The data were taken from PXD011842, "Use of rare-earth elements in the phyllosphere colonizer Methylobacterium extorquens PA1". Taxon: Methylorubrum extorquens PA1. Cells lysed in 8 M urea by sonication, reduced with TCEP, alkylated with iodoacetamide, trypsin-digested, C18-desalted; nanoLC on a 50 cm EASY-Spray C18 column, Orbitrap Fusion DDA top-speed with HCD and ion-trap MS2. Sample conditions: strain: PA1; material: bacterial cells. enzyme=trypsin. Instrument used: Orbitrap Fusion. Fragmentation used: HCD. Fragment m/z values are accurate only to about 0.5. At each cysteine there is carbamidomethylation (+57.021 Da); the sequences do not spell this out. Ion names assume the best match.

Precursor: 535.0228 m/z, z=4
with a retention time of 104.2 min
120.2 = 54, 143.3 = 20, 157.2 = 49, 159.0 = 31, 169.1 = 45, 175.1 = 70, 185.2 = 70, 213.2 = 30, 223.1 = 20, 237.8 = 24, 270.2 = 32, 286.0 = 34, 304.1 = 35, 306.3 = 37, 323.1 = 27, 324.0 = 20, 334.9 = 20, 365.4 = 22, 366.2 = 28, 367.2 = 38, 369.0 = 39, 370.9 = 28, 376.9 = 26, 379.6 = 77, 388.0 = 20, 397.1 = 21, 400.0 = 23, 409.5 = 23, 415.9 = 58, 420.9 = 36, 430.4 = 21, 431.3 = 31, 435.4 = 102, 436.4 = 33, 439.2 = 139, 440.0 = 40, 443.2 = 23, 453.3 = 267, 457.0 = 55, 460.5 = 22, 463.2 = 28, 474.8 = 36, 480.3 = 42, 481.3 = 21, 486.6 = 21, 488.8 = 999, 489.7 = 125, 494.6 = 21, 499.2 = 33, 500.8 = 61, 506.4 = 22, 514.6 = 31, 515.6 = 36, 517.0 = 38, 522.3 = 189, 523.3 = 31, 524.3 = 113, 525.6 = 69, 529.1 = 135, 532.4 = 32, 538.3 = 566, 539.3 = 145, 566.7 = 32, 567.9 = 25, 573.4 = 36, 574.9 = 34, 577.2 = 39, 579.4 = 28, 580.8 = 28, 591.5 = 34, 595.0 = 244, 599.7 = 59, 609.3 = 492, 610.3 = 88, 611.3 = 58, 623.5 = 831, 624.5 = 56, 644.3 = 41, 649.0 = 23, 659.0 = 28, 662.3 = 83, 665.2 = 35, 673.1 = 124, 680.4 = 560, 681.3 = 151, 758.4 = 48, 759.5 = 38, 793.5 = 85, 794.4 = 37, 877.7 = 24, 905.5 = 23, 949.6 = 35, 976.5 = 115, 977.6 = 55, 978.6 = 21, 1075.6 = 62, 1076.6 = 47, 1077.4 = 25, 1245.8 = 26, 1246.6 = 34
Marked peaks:
* 120.2 = Imm-F
* 175.1 = y1
* 435.4 = y3
* 436.4 = y3 M+1
* 453.3 = b7++
* 480.3 = b4
* 488.8 = b8++
* 522.3 = y4
* 523.3 = y4 M+1
* 538.3 = b9++
* 595.0 = b10++
* 609.3 = y5
* 610.3 = y5 M+1
* 623.5 = b11++
* 673.1 = b12++
* 680.4 = y6
* 681.3 = y6 M+1
* 758.4 = b6
* 793.5 = y7
* 794.4 = y7 M+1
* 905.5 = b7
* 949.6 = y9
* 976.5 = b8
* 977.6 = b8 M+1
* 1075.6 = b9
* 1076.6 = b9 M+1
* 1245.8 = b11
Interpretation: DRHAMFFAVLGVIASSMER
Estimated probability: 99%
Alternative assignments: none in contention
Modified residues: none
Calculated monoisotopic mass: 2136.0609 Da
Error: +0.6 ppm
Intensity explained: 64%
Observed mass: 2136.062 Da
Order not shown by the fragments: D1-A4, M5-F6, M17-E18